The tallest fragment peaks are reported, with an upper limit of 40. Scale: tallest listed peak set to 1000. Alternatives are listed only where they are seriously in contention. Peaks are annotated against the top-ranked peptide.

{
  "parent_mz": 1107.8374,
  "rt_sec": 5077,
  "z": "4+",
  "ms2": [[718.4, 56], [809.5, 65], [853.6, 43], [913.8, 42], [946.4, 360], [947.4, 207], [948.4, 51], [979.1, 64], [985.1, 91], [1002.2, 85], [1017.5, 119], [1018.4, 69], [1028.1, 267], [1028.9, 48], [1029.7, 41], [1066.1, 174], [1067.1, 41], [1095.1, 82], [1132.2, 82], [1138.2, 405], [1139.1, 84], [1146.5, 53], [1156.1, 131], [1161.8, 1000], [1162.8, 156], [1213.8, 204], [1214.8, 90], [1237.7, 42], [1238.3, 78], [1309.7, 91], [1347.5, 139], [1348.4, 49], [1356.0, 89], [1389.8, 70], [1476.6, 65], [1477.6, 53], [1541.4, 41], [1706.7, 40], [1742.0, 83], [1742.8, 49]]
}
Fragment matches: 718.4 -> y6; 946.4 -> y8 +PM; 1017.5 -> y9 +A; 1146.5 -> y10 +E; 1347.5 -> y12 +NS; 1476.6 -> y13 +E; 1002.2 -> y18(2+); 853.6 -> b11(2+); 1213.8 -> b17(2+); 985.1 -> b22(3+); 1541.4 -> b23(2+) +E; 1028.1 -> b23(3+); 1066.1 -> b24(3+) +N; 1095.1 -> b25(3+) +S; 1706.7 -> b26(2+) +E; 1138.2 -> b26(3+); 1742.0 -> b27(2+) +A; 1161.8 -> b27(3+); 1389.8 -> b33(3+); 947.4 -> y8 isotope; 1018.4 -> y9 isotope; 1348.4 -> y12 isotope; 1477.6 -> y13 isotope
Proposed peptide: [+229.1629]-RVEIQVPK[+229.1629]PAEAPNC[+125.0477]PLPSQTLENSEAPMSQLQSR, probability 0.90
Chemical formula: C185[13C]8H317N51[15N]2O61S2
Theoretical neutral mass: 4427.2983 Da
Mass error: +5.0 ppm
Matched intensity: 75%
Bond coverage: 10 of 34
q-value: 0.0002
Source protein: Septin-9 (Septin9, Q80UG5)
Location: 188-222
Protein's organism: Mus musculus

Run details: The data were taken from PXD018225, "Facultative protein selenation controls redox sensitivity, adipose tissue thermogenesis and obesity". The sample originates from Mus musculus. The protein sample was treated with trypsin for digestion. Instrument: LTQ Orbitrap Velos, CID. Fragment m/z values are accurate only to about 0.5.